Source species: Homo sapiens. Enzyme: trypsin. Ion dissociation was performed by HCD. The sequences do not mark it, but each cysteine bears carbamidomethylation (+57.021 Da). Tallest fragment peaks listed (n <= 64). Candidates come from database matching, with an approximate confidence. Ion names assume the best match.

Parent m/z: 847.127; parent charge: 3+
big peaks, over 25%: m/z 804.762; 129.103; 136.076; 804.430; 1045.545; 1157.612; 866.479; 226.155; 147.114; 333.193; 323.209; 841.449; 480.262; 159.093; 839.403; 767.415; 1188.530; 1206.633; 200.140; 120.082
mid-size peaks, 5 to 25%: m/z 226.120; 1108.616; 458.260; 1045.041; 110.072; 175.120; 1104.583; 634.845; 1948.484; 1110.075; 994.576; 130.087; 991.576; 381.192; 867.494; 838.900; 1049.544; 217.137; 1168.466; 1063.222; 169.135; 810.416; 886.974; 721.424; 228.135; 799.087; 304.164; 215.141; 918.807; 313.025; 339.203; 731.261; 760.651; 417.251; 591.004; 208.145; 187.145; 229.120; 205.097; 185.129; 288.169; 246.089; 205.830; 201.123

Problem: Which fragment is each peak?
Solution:
y20+++ isotope 804.762
y1-H2O 129.103
imm(Y) 136.076
y20+++ 804.430
y19++ 1157.612
y7 866.479
b2 226.155
y1 147.114
y2 333.193
b3 323.209
parent-NH3+++ 841.449
y3 480.262
imm(W) 159.093
y6 767.415
imm(F) 120.082
int(PQ) 226.120
y9 1108.616
y17++ 1045.041
b11++ 634.845
y8 994.576
y1-NH3 130.087
b9 991.576
y13++ 810.416
b15++ 886.974
int(PQL) 339.203
b2-H2O 208.145
int(TV) 201.123

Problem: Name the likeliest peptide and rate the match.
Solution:
- KPPKPQLMANYYNKVSTVFWK (98%)